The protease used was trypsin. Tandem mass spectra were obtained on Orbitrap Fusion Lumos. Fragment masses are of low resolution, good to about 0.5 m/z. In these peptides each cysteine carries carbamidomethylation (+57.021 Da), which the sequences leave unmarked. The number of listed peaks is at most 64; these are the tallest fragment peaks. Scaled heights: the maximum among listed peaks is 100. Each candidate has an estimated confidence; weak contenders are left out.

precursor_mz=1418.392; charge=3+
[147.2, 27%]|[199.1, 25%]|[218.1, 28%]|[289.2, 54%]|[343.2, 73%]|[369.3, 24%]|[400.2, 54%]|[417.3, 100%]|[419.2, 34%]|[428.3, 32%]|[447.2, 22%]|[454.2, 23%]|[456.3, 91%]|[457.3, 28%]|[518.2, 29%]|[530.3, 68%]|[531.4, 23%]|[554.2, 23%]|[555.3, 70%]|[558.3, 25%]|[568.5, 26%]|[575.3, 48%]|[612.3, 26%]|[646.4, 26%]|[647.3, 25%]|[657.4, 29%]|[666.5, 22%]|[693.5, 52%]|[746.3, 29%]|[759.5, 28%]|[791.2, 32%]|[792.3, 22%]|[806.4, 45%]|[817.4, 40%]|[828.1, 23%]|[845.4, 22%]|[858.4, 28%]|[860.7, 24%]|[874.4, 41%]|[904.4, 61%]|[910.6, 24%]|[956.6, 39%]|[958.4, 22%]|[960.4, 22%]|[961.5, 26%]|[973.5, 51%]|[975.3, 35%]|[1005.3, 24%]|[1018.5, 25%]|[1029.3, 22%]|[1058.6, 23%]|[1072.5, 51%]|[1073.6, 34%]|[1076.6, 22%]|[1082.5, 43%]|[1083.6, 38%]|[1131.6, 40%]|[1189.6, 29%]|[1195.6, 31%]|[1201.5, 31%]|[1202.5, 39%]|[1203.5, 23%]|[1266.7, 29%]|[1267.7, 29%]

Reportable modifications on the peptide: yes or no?
Yes. What should be reported: oxidation on M7 and oxidation on M33.

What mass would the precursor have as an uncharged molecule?
From (m/z − 1.00728) × 3 we get 4252.154 Da.

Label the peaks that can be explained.
* 417.3 = y4
* 456.3 = b4
* 343.2 = b3
* 555.3 = b5
* 530.3 = y5
* 289.2 = y3
* 693.5 = y6
* 1072.5 = b10
* 973.5 = b9
* 806.4 = y7
* 1082.5 = y9
* 874.4 = b8
* 1073.6 = b10 13C
* 1201.5 = b11
* 1195.6 = y10
* 1266.7 = y11
* 1267.7 = y11 13C
* 457.3 = b4 13C
* 218.1 = y2
* 759.5 = b7
* 147.2 = y1
* 612.3 = b6
* 531.4 = y5 13C

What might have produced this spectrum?
DLNIVGM(+15.99)DVVEVAPAYDQSEITALAAATLALEM(+15.99)LYIQAAK (99%)

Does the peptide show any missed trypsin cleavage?
The peptide contains none.

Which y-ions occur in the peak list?
y1, y2, y3, y4, y5, y6, y7, y9, y10 and y11.

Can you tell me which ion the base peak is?
The signal at m/z 417.3 is annotated y4: the last 4 residues (QAAK), charge 1+.